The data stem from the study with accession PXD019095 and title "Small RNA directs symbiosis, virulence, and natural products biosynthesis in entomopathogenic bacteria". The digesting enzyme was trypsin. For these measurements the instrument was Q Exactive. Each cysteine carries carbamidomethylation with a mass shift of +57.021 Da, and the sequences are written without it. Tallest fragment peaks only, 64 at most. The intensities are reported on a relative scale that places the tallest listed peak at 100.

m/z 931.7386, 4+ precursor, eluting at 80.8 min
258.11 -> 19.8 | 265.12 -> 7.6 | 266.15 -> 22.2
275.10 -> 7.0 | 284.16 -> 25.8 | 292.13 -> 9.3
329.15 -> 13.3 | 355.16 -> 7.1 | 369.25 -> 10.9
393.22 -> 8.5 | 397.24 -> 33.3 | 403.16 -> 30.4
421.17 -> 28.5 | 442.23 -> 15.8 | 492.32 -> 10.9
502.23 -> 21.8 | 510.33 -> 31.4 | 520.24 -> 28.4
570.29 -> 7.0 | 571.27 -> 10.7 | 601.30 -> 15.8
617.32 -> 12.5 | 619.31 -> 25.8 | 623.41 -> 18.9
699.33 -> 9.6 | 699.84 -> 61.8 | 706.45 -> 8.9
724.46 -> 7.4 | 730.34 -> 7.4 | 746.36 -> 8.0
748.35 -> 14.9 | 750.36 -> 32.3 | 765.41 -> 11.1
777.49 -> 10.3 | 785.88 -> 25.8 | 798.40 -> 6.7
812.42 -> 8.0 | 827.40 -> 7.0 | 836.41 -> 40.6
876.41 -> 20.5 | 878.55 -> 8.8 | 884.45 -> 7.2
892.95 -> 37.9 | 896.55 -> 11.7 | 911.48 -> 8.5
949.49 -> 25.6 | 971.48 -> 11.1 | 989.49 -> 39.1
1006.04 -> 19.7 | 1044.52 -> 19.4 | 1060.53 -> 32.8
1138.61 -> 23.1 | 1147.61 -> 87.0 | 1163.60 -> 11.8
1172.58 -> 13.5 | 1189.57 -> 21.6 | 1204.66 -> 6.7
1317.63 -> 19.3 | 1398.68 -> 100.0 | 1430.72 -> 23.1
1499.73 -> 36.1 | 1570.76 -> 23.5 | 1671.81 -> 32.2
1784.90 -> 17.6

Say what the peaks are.
393.22 is y3 +FAR, 617.32 is y5 +SH, 746.36 is y6 +E, 1044.52 is y9 +LGQ, 1172.58 is y10 +Q, 1398.68 is y12 +PE, 699.84 is y12 2+, 1499.73 is y13 +T, 750.36 is y13 2+, 1570.76 is y14 +A, 785.88 is y14 2+, 1671.81 is y15 +T, 836.41 is y15 2+, 1784.90 is y16 +L, 892.95 is y16 2+, 949.49 is y17 2+ +L, 1006.04 is y18 2+ +L, 1147.61 is y21 2+ +PSV, 765.41 is y21 3+, 421.17 is b3 +EYQ, 520.24 is b4 +V, 619.31 is b5 +V, 748.35 is b6 +E, 876.41 is b7 +Q, 989.49 is b8 +L, 1060.53 is b9 +A, 1189.57 is b10 +E, 1317.63 is b11 +Q, 1430.72 is b12 +I, 827.40 is y15-H2O 2+, 1138.61 is y21-H2O 2+, 275.10 is b2-H2O, 403.16 is b3-H2O, 502.23 is b4-H2O, 601.30 is b5-H2O, 730.34 is b6-H2O, 971.48 is b8-H2O, 265.12 is a2, 258.11 is int(EQ), 266.15 is int(PSV-H2O), 284.16 is int(PSV), 292.13 is int(YQ), 329.15 is int(AEQ), 355.16 is int(PEQ), 397.24 is int(IPSV), 442.23 is int(EQLA), 510.33 is int(PSVLL), 623.41 is int(PSVLLL)

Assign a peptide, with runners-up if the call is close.
EYQVVEQLAEQIPSVLLLTATPEQLGQESHFAR
Estimated confidence: very strong

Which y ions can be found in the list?
y3, y5, y6, y9, y10, y12, y13, y14, y15, y16, y17, y18 and y21.